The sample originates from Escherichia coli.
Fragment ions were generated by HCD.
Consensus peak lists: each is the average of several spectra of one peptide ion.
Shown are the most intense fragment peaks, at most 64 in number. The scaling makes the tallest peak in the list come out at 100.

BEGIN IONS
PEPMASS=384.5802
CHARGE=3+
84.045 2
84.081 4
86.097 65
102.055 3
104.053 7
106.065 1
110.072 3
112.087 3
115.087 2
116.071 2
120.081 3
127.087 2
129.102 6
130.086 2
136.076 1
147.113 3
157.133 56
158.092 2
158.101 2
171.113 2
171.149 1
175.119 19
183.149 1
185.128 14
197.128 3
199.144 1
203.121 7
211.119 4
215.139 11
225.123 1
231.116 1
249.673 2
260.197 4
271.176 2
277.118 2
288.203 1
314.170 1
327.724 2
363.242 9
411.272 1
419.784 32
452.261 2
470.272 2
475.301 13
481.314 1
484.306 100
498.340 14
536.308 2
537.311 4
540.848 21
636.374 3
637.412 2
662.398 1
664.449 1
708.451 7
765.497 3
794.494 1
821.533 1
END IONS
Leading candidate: ALELARPLLR [very high, 99%]
PTMs: none; Elemental formula: C52H94N16O13; Share of listed intensity explained: 80%; Backbone bonds with an ion: 8 of 9; Taxon: Escherichia coli; Order not fixed by the main ion series: P7-L8
Peak identities: 484.306 [y8^2] | 86.097 [immonium L/I] | 157.133 [a2] | 419.784 [y7^2] | 540.848 [y9^2] | 175.119 [y1] | 498.340 [y4] | 185.128 [b2] | 475.301 [y8-H2O^2] | 363.242 [y6^2] | 708.451 [y6-NH3] | 102.055 [immonium E] | 112.087 [immonium R-NH3] | 637.412 [y5-NH3] | 470.272 [int(ELAR)] | 84.045 [immonium E-H2O] | 158.092 [y1-NH3] | 327.724 [y5^2] | 271.176 [y2-NH3] | 249.673 [y4^2] | 821.533 [y7-NH3] | 411.272 [y7-NH3^2] | 288.203 [y2] | 314.170 [b3] | 481.314 [y4-NH3]